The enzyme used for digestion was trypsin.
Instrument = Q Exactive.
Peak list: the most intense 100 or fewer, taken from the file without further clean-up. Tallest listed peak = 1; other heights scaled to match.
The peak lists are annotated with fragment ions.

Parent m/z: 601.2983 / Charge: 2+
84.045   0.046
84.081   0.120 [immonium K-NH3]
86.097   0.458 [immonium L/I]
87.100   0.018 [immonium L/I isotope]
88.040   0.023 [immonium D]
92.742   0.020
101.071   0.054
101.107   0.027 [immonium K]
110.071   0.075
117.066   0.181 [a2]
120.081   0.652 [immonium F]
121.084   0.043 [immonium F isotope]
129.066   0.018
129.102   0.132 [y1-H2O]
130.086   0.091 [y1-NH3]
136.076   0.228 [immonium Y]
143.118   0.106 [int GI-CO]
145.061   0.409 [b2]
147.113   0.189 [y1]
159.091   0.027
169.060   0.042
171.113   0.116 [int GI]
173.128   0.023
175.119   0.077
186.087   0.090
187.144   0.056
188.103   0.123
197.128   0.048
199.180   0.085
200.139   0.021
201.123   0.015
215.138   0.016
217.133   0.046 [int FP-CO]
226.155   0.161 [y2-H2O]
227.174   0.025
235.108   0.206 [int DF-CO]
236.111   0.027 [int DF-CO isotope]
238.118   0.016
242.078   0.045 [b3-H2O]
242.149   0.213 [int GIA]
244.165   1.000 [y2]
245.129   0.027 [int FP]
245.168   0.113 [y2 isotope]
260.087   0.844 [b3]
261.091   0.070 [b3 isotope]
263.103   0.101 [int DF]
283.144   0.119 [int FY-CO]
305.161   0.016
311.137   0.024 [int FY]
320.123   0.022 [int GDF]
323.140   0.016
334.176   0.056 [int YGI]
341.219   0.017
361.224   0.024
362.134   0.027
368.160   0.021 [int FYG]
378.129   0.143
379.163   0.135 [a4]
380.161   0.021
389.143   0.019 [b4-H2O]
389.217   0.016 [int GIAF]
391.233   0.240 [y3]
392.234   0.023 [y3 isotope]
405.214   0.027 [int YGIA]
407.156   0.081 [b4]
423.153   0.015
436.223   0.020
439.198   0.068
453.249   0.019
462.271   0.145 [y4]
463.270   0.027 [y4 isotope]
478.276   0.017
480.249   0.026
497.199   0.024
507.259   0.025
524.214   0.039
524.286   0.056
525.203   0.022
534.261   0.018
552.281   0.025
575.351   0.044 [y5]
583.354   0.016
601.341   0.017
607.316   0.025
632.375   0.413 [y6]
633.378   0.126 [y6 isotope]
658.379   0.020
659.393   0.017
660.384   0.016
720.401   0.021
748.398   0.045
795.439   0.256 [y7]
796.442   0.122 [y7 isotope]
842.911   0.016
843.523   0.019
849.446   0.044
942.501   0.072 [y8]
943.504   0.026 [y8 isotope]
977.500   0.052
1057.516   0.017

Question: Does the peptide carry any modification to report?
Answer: Modifications to report: none.

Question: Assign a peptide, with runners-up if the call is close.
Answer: SGDFYGIAFPK (very strong)

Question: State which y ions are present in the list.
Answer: y1, y2, y3, y4, y5, y6, y7 and y8.

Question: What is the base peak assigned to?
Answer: The ion y2 accounts for m/z 244.165: the last 2 residues (PK), charge 1+.

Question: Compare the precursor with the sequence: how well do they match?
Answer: Calculated m/z 601.2980 implies an error of +0.4 ppm.